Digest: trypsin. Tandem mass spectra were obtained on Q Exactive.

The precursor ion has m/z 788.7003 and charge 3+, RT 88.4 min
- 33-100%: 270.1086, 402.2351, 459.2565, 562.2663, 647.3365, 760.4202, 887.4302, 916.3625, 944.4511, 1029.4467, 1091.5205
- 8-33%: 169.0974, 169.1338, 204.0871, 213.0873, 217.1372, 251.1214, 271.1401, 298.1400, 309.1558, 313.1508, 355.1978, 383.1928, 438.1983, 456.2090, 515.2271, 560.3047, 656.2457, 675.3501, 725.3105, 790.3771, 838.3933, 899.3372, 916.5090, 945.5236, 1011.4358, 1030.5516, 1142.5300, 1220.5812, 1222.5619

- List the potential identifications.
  {"QMHGDSPYLIMFGPDICGPGTK": "secure"}

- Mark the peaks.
  213.0873: PD internal, 270.1086: GPD internal, 313.1508: GPGT internal, 383.1928: GPDI internal, 402.2351: y4, 459.2565: y5, 515.2271: b9^2, 562.2663: y6, 656.2457: b6, 675.3501: y7, 790.3771: y8, 887.4302: y9, 899.3372: b8-NH3, 916.3625: b8, 944.4511: y10, 1011.4358: b9-H2O, 1029.4467: b9, 1091.5205: y11, 1142.5300: b10, 1222.5619: y12